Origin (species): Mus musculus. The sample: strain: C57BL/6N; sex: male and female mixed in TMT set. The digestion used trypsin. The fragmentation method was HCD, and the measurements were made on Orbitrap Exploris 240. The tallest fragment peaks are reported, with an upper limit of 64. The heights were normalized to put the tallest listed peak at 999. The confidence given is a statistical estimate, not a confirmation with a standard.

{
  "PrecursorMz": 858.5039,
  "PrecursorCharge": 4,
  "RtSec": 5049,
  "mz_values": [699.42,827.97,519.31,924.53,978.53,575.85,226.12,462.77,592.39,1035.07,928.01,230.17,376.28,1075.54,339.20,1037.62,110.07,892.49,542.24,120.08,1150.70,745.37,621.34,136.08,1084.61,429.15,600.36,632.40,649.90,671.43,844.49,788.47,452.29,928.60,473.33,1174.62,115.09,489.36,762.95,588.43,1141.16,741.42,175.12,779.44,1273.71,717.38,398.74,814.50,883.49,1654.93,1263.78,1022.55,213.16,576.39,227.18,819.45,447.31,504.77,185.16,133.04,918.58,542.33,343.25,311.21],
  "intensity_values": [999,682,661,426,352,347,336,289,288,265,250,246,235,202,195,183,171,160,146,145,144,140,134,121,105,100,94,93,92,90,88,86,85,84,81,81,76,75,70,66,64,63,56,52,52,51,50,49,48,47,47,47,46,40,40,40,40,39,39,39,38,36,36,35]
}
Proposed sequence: [TMT6plex]-IAEGVPQLLIVLTAEPSGDDVRGPSVVLK[TMT6plex] (0.99)
Error: +0.4 ppm
From protein: Collagen alpha-3(VI) chain (Col6a3, E9PWQ3)
Neutral mass: 3429.986 Da
Order taken from the database: A2-G4, P6-Q7, S17-D19, V21-R22, G23-V26
Fragment annotation:
  185.16 IV-28 internal
  213.16 IV internal
  226.12 PQ internal
  227.18 LL internal
  230.17 whole tag
  339.20 PQL internal
  343.25 b(1)
  376.28 y(1)
  452.29 PQLL internal
  489.36 y(2)
  588.43 y(3)
  592.39 y(9)^2+
  600.36 b(4)
  649.90 y(10)^2+
  671.43 a(5)
  699.42 b(5)
  779.44 y(13)^2+
  819.45 y(14)-17^2+
  827.97 y(14)^2+
  883.49 y(15)-18^2+
  892.49 y(15)^2+
  924.53 b(7)
  928.01 y(16)^2+
  928.60 y(7)
  978.53 y(17)^2+
  1035.07 y(18)^2+
  1037.62 b(8)
  1084.61 y(19)^2+
  1141.16 y(20)^2+
  1150.70 b(9)
  1263.78 b(10)
  1654.93 y(14)